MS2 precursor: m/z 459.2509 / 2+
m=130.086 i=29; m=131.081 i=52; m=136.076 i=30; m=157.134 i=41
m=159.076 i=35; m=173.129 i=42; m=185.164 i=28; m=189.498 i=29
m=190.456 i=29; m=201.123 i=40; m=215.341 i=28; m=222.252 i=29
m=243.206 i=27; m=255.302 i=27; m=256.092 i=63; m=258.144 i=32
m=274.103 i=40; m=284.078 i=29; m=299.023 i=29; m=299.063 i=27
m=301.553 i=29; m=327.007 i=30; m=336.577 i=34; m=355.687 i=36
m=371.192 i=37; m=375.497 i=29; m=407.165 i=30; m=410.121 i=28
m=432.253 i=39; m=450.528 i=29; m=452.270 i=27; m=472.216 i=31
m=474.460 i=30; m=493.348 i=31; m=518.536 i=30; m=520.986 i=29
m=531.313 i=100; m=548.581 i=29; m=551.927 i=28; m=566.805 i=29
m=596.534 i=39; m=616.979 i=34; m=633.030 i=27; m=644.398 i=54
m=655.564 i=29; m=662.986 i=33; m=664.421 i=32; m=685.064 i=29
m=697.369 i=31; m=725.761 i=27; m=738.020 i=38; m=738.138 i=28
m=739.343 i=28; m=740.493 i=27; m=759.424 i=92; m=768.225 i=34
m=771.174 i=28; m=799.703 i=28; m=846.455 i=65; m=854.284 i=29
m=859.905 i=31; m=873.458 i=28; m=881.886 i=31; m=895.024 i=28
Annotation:
y1-NH3: 130.086
a2: 131.081
b2: 159.076
b3-H2O: 256.092
y2-H2O: 258.144
b3: 274.103
int DLAA: 371.192
y5: 531.313
y6: 644.398
y7: 759.424
y8: 846.455
Proposed peptides:
* ASDLAALEK (99%)
PTMs: none | Chemical formula: C39H68N10O15 | Calculated mass: 916.4866 Da | Precursor mass error: +0.7 ppm | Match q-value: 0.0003 | Protein match: non-specific serine/threonine protein kinase (CHLRE_06g306800v5, A0A2K3DRH0) | Neutral mass: 916.487 Da | Order not shown by the fragments: A5-K9

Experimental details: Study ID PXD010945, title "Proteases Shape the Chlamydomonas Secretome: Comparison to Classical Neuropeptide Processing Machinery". The sample is from Chlamydomonas reinhardtii. The sample: material: soluble secretome of mating gametes; extract: SDS-PAGE gel slice, tryptic digest. Peptides were produced with trypsin as the protease. Instrument used: Orbitrap Fusion.